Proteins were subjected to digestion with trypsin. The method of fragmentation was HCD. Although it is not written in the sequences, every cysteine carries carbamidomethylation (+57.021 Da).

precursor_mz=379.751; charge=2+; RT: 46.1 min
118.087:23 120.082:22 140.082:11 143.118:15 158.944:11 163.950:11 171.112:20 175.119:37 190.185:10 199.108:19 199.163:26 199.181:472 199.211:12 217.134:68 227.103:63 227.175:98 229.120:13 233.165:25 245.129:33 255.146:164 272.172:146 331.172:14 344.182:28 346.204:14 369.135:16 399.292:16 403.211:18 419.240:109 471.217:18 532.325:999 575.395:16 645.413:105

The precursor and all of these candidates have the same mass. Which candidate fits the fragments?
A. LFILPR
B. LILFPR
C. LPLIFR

B: LILFPR.

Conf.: probable, 90%
Other contenders: LLLFPR - unlikely, 5%
Ions assigned for the leading candidate:
ion	m/z
y(4)	532.325
a(2)	199.181
y(2)-17	255.146
y(2)	272.172
y(3)	419.240
y(5)	645.413
b(2)	227.175
internal FP-28	217.134
y(1)	175.119
internal FP	245.129
imm F	120.082